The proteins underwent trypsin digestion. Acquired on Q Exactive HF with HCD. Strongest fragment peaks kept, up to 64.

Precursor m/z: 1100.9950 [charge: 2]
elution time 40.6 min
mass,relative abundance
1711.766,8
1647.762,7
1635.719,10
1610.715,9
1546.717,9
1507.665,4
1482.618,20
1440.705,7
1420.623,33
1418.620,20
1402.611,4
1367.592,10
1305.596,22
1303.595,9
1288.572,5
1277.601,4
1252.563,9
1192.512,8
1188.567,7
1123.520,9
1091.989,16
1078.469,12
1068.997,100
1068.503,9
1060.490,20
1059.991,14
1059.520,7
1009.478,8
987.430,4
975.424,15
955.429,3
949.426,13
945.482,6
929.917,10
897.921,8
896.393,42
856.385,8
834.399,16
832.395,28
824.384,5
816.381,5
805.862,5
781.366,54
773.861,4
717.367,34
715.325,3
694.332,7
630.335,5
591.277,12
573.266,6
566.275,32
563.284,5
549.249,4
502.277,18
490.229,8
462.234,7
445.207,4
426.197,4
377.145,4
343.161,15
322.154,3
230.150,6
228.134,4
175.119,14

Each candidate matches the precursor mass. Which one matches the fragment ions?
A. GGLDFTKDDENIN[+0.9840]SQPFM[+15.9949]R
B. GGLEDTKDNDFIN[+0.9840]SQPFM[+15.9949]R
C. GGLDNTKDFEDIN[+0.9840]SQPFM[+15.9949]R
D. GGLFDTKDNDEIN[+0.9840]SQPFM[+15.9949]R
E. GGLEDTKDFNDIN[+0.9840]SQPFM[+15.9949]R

Option A.

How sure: very strong
Assignments: 175.119 y1; 228.134 b3; 230.150 TK internal; 322.154 y2; 343.161 b4; 462.234 a5; 490.229 b5; 502.277 y4-CH4SO; 549.249 y4-NH3; 563.284 a6; 566.275 y4; 573.266 b6-H2O; 591.277 b6; 630.335 y5-CH4SO; 694.332 y5; 717.367 y6-CH4SO; 773.861 y13-CH4SO++; 781.366 y6; 805.862 y13++; 816.381 b8-H2O; 824.384 y14-CH4SO++; 832.395 y7-CH4SO; 834.399 b8; 856.385 y14++; 896.393 y7; 897.921 y15-CH4SO++; 929.917 y15++; 945.482 y8-CH4SO; 949.426 b9; 955.429 y16-CH4SO++; 987.430 y16++; 1009.478 y8; 1059.520 y9-CH4SO; 1068.997 prec-CH4SO++; 1078.469 b10; 1091.989 prec-H2O++; 1123.520 y9; 1188.567 y10-CH4SO; 1192.512 b11; 1252.563 y10; 1277.601 a12; 1288.572 b12-NH3; 1303.595 y11-CH4SO; 1305.596 b12; 1367.592 y11; 1402.611 b13-H2O; 1418.620 y12-CH4SO; 1420.623 b13; 1482.618 y12; 1507.665 b14; 1546.717 y13-CH4SO; 1610.715 y13; 1635.719 b15; 1647.762 y14-CH4SO; 1711.766 y14